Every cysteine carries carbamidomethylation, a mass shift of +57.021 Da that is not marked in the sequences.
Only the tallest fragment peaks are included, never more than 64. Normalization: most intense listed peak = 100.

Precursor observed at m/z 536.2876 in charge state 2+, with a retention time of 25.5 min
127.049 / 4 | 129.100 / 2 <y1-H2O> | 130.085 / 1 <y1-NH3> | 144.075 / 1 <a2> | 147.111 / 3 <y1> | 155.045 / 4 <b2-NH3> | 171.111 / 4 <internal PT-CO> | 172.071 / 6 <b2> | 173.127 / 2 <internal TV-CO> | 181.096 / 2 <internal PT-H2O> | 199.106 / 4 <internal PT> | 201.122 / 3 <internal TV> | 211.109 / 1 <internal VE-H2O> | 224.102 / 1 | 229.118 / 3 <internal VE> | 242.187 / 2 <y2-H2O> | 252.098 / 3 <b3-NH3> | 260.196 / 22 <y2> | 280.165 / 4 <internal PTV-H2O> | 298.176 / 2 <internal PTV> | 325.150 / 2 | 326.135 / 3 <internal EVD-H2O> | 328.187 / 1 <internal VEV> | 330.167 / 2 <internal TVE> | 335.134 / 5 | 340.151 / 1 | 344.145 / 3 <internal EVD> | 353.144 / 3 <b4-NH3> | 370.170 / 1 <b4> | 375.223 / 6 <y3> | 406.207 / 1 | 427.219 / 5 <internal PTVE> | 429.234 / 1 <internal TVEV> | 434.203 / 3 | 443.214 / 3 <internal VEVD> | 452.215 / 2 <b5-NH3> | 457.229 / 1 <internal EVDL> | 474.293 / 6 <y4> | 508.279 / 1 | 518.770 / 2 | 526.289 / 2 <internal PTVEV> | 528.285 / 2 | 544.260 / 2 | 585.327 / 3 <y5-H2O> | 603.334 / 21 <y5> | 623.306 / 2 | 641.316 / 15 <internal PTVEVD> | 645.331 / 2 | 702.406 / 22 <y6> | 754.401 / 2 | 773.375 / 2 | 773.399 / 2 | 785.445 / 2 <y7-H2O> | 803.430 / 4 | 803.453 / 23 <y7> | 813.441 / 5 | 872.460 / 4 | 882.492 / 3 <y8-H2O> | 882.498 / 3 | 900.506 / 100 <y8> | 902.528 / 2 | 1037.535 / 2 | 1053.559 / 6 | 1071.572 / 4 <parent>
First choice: GNPTVEVDLK
Probability correct: 99%
Modified residues: none; Molecular formula: C46H78N12O17; Precursor error: -0.1 ppm; Share of listed intensity explained: 83%; Backbone bonds with an ion: 8 of 9; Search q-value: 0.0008; Protein: Enolase (ENO1_1, A0A095AJN4); Taxon: Schistosoma haematobium; Residues whose order the peaks leave open: G1-N2

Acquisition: The sample was prepared from Schistosoma haematobium. Recorded for this sample: strain: Egyptian strain. Digestion: trypsin. Which instrument? TripleTOF 5600.